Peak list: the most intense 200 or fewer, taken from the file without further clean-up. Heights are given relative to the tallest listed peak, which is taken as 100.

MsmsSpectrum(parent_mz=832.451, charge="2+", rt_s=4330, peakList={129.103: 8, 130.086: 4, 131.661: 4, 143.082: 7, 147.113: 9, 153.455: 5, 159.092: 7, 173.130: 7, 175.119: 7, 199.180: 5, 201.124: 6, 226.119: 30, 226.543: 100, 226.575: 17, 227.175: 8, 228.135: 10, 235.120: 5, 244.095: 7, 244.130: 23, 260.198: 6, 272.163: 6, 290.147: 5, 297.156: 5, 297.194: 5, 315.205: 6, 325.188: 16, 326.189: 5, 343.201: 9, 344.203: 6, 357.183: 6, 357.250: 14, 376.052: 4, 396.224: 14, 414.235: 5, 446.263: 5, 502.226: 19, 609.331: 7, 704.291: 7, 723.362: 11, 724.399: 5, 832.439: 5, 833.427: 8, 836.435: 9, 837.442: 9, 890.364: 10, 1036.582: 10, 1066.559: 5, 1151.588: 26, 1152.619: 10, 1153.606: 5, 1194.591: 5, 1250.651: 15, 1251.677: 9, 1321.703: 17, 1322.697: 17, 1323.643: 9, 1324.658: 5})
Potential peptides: {"AATVAVDSLINYEAVK": "99%"}
Modified residues: none; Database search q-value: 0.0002; Precursor neutral mass: 1662.887 Da; Residues whose order the peaks leave open: S8-L9, E13-V15
Peak assignments:
226.119: b3-H2O
1151.588: y10
244.130: b3
1321.703: y12
1322.697: y12 iso1
325.188: b4-H2O
1250.651: y11
396.224: b5-H2O
723.362: y6
1036.582: y9
343.201: b4
837.442: y7 iso1
836.435: y7
147.113: y1
129.103: y1-H2O
143.082: b2
609.331: y5
315.205: a4
272.163: int. ATV
446.263: y4
414.235: b5
326.189: b4-H2O iso1
130.086: y1-NH3

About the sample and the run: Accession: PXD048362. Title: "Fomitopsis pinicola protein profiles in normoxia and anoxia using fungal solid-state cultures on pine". Species sampled: Fomitopsis pinicola. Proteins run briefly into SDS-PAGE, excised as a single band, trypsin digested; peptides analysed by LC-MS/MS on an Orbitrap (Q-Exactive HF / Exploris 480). Protease used: trypsin. MS instrument: Orbitrap Exploris 480.